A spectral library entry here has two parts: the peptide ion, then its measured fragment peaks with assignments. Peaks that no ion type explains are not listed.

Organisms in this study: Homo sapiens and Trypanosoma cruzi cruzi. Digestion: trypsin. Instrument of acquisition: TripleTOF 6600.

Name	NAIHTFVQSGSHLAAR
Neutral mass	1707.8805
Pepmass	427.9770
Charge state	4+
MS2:
101.07: 14 [imm(Q)]
110.07: 63 [imm(H)]
120.08: 23 [imm(F)]
158.09: 19 [a2]
175.12: 25 [y1]
186.08: 5 [b2]
225.10: 5 [int(SH)]
239.11: 10 [int(HT)]
246.15: 10 [y2]
249.12: 10 [int(TF)]
251.15: 14 [int(IH)]
317.19: 57 [y3]
356.20: 20 [y7 2+]
369.15: 8 [int(SGSH)]
430.28: 71 [y4]
454.74: 33 [y9-H2O 2+]
520.25: 4 [b5-NH3]
537.28: 5 [b5]
567.34: 26 [y5]
654.37: 6 [y6]
666.33: 6 [b6-H2O]
667.32: 5 [b6-NH3]
684.35: 8 [b6]
711.39: 34 [y7]
766.38: 5 [b7-NH3]
780.42: 7 [y8-H2O]
798.42: 100 [y8]
909.45: 93 [y9-NH3]
926.48: 31 [y9]
1025.54: 9 [y10]
1273.66: 6 [y12]
1392.72: 6 [b13]
1410.73: 7 [y13]
END
Confidence in the match: 99%

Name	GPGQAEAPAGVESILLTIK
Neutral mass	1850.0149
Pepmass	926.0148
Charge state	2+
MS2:
147.11: 8 [y1]
155.08: 8 [b2]
283.14: 17 [int(PGQ)]
325.19: 8 [int(PAGV)]
340.16: 19 [b4]
361.25: 9 [y3]
394.17: 20 [b5-NH3]
411.20: 17 [b5]
522.23: 11 [b6-H2O]
523.22: 12 [b6-NH3]
540.24: 18 [b6]
587.42: 9 [y5]
593.27: 17 [b7-H2O]
594.26: 20 [b7-NH3]
611.29: 34 [b7]
787.53: 8 [y7]
916.59: 8 [y8]
935.47: 7 [b11]
1072.66: 9 [y10]
1240.76: 100 [y12]
1311.78: 51 [y13]
1440.83: 25 [y14]
1851.02: 94 [parent]
END
Confidence in the match: 99%

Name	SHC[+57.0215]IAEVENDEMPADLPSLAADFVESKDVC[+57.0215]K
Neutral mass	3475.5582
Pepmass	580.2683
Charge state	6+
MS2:
102.06: 26 [imm(E)]
104.05: 50 [imm(M)]
120.08: 70 [imm(F)]
129.10: 24 [y1-H2O]
169.10: 35 [int(PA)]
225.10: 26 [b2]
284.13: 99 [int(PAD)]
307.14: 21 [y2]
359.12: 23 [int(END)]
369.22: 40 [int(PSLA)]
385.13: 58 [b3]
397.21: 34 [int(PADL)]
458.19: 19 [int(VEND)]
498.21: 53 [b4]
521.25: 20 [y4]
556.28: 20 [y9 2+]
569.25: 55 [b5]
649.31: 42 [y11 2+]
684.83: 38 [y12 2+]
698.29: 100 [b6]
736.36: 59 [y6]
797.36: 53 [b7]
833.42: 61 [y15 2+]
847.40: 20 [y7-H2O]
865.41: 73 [y7]
926.41: 28 [b8]
964.48: 38 [y8]
1111.55: 33 [y9]
1226.59: 23 [y10]
1284.53: 21 [b11]
1297.61: 24 [y11]
1368.64: 18 [y12]
END
Confidence in the match: 99%